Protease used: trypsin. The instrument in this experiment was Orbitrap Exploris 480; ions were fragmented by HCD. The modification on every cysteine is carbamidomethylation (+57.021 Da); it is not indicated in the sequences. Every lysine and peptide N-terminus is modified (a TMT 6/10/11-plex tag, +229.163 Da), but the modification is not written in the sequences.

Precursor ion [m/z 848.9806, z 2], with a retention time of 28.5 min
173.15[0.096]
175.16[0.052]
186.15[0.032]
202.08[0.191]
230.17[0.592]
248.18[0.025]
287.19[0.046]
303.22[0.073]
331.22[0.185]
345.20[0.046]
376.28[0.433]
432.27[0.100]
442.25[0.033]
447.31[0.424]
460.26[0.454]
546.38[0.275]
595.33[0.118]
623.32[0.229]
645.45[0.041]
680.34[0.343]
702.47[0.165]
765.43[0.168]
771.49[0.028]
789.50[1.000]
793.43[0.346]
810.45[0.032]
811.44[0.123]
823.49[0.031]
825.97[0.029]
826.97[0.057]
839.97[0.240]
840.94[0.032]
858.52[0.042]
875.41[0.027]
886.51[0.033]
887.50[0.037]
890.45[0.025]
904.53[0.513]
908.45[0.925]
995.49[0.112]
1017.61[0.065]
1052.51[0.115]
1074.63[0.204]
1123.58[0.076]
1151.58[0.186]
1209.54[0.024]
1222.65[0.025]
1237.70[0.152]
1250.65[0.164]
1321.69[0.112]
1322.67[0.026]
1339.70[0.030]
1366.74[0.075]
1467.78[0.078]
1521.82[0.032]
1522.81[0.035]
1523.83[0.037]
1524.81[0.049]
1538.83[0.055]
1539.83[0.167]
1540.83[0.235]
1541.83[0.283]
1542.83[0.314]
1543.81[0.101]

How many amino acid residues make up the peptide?
12 residues long.

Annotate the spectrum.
[(230.17, "intact tag"), (303.22, "a1"), (331.22, "b1"), (376.28, "y1"), (432.27, "a2"), (442.25, "b2-H2O"), (447.31, "y2"), (460.26, "b2"), (546.38, "y3"), (595.33, "a3"), (623.32, "b3"), (645.45, "y4"), (680.34, "b4"), (702.47, "y5"), (765.43, "a5"), (771.49, "y6-H2O"), (789.50, "y6"), (793.43, "b5"), (839.97, "prec-H2O++"), (886.51, "y7-H2O"), (887.50, "y7-NH3"), (890.45, "b6-H2O"), (904.53, "y7"), (908.45, "b6"), (995.49, "b7"), (1017.61, "y8"), (1052.51, "b8"), (1074.63, "y9"), (1123.58, "a9"), (1151.58, "b9"), (1222.65, "a10"), (1237.70, "y10"), (1250.65, "b10"), (1321.69, "b11"), (1366.74, "y11")]

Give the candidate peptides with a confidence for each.
1) TEYGLN[+0.9840]SGVVAK, 99%

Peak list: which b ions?
b1, b2, b3, b4, b5, b6, b7, b8, b9, b10 and b11.

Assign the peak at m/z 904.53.
The m/z 904.53 peak is y7, meaning the last 7 residues (NSGVVAK), charge 1+.

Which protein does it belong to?
Protease (AOB46_14925, A0A0N0IV89, Chryseobacterium indologenes), residues 436 to 447 (not unique: other genes encoding it, 1).